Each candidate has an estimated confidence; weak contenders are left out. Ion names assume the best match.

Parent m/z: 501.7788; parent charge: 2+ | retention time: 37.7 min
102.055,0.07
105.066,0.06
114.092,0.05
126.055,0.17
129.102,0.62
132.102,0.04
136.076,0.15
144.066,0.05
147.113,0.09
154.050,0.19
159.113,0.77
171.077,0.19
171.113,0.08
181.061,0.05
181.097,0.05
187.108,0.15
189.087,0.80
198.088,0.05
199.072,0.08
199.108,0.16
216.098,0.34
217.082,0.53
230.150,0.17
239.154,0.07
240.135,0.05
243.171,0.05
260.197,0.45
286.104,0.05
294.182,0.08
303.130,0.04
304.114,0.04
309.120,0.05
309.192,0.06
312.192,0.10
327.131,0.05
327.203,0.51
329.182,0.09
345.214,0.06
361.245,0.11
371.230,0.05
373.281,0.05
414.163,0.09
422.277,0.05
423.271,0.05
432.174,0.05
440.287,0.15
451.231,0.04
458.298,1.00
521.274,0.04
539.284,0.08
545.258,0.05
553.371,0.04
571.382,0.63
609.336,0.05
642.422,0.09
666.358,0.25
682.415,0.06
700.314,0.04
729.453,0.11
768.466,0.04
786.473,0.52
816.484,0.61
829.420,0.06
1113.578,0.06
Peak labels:
132.102 y1 +I
260.197 y2 +K
361.245 y3 +T
458.298 y4 +P
571.382 y5 +L
786.473 y7 +SQ
217.082 b2 +SE
304.114 b3 +S
432.174 b4 +Q
545.258 b5 +L
114.092 y1-H2O
243.171 y2-NH3
440.287 y4-H2O
553.371 y5-H2O
682.415 y6-NH3
768.466 y7-H2O
199.072 b2-H2O
286.104 b3-H2O
414.163 b4-H2O
189.087 a2
171.113 int(PT-CO)
181.097 int(PT-H2O)
198.088 int(SQ-H2O)
199.108 int(PT)
216.098 int(SQ)
230.150 int(TK)
294.182 int(LPT-H2O)
309.192 int(PTK-H2O)
312.192 int(LPT)
327.203 int(PTK)
329.182 int(SQL)
102.055 imm(E)
Peptide: SESQLPTKI (0.99)
Modifications: none | Error: +3.7 ppm | Cleavages seen: 7 of 8 | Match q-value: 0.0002 | Organism: Homo sapiens
Likely interfering peptide: SVSSAPTLLK, charge 2, m/z 501.80; its peaks: y1 147.113, b2 187.108, y3 373.281, y6 642.422, y7 729.453, y8 816.484

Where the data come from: The sample was taken from Homo sapiens. Undigested sample; no protease applied. Note that the instrument was Orbitrap Fusion.